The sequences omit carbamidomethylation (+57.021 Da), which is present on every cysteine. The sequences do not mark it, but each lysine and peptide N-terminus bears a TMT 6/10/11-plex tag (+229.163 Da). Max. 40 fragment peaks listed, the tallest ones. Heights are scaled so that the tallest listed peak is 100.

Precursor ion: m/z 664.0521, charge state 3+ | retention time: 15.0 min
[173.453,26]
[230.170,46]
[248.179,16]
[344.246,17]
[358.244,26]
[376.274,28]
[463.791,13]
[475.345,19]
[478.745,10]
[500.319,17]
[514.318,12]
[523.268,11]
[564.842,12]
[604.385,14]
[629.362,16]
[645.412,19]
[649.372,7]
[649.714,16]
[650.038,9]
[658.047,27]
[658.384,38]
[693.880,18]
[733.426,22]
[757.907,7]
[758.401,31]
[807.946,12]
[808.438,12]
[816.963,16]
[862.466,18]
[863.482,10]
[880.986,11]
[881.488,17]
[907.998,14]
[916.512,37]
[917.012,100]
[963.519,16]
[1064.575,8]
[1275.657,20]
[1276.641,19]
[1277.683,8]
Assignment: QKPNTTEEEVK - 0.99
Theoretical neutral mass: 1989.1351 Da
Mass error: -0.3 ppm
Bonds covered: 9 of 10
Order not fixed by the main ion series: P3-N4
Identified fragments:
- 230.170: intact tag
- 658.384: prec-NH3+++
- 758.401: b9++
- 376.274: y1
- 658.047: prec-H2O+++
- 358.244: b2++
- 733.426: y4
- 1275.657: y9
- 475.345: y2
- 693.880: b8++
- 862.466: y5
- 629.362: b7++
- 963.519: y6
- 816.963: y10++
- 604.385: y3
- 463.791: b4++
- 808.438: y10-NH3++
- 514.318: b5++
- 807.946: b10++
- 564.842: b6++
- 1064.575: y7

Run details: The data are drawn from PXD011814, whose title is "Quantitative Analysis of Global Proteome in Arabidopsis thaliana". The material is from Arabidopsis thaliana. Recorded for this sample: material: seedling. The protease used was trypsin. Mass spectrometer Q Exactive, fragmentation HCD.